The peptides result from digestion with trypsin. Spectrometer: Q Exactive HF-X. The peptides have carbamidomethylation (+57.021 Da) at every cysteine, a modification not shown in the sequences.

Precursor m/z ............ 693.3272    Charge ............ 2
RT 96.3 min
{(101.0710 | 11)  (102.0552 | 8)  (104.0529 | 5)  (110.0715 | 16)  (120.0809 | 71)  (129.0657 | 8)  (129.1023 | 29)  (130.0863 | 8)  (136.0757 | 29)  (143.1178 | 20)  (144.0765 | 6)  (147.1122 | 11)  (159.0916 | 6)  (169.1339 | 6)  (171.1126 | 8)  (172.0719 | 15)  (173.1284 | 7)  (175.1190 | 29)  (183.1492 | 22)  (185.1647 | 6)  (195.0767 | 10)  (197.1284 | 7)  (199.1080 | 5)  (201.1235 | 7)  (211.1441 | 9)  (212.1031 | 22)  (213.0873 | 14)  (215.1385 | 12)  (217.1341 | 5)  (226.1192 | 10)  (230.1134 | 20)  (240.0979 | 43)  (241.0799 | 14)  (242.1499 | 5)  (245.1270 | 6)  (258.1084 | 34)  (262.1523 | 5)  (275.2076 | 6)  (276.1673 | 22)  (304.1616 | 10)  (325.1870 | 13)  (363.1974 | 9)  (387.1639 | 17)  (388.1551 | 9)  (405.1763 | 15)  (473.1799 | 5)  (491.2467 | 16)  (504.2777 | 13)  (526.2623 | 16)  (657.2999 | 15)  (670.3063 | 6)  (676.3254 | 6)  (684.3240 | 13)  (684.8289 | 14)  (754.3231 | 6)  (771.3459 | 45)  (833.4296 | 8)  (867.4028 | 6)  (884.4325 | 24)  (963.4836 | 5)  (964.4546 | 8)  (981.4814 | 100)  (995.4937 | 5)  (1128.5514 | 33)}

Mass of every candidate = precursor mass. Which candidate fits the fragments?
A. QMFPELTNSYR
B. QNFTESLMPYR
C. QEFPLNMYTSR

Result: C, QEFPLNMYTSR. Matching the b and y ions to the spectrum gives 1 for A, 1 for B and 12 for C.

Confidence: 99%
Interpreted peaks: 175.12 y1; 262.15 y2; 363.20 y3; 526.26 y4; 657.30 y5; 771.35 y6; 884.43 y7; 981.48 y8; 491.25 y8++; 1128.55 y9; 258.11 b2; 405.18 b3; 245.13 y2-NH3; 754.32 y6-NH3; 867.40 y7-NH3; 964.45 y8-NH3; 240.10 b2-H2O; 241.08 b2-NH3; 387.16 b3-H2O; 388.16 b3-NH3; 101.07 a1; 230.11 a2; 684.32 parent-H2O++; 183.15 int. PL-CO; 211.14 int. PL; 325.19 int. PLN; 102.06 immonium E; 104.05 immonium M; 120.08 immonium F; 136.08 immonium Y; 684.83 parent-H2O++ 13C